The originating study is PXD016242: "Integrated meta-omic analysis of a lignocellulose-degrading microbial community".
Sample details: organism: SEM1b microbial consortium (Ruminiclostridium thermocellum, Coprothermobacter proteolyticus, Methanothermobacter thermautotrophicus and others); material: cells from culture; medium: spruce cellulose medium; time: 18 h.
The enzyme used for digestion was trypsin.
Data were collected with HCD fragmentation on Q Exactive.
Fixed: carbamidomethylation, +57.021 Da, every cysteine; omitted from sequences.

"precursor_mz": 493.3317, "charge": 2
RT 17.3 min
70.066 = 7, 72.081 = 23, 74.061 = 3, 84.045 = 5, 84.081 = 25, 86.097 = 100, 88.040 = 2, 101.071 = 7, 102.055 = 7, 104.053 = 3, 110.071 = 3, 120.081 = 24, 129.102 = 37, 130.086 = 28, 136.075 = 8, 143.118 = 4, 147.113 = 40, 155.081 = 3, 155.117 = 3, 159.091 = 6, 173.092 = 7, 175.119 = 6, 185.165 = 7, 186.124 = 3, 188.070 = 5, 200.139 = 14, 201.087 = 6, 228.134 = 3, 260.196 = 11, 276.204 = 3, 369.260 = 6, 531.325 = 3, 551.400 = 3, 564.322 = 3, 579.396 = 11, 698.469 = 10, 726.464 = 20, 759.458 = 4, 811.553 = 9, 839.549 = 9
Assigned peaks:
- y1 +K, 147.11
- y2 +L, 260.20
- b3 +IVR, 369.26
- b5 +PI, 579.40
- b6 +F, 726.46
- b7 +L, 839.55
- y1-H2O, 129.10
- y1-NH3, 130.09
- a2, 185.17
- a5, 551.40
- a6, 698.47
- a7, 811.55
- imm(P), 70.07
- imm(V), 72.08
- imm(K-NH3), 84.08
- imm(L/I), 86.10
- imm(F), 120.08
Proposed peptide: IVRPIFLK (98%)
Mods: none
Formula: C49H84N12O9
Monoisotopic mass: 984.6484 Da
Share of listed intensity explained: 77%
Cleavages seen: 4 of 7
Source protein: Ferredoxin (TEPIRE1_2804, F4LV52)
Position in protein: 58-65
Organism: Tepidanaerobacter acetatoxydans
Order not fixed by the main ion series: I1-R3, P4-I5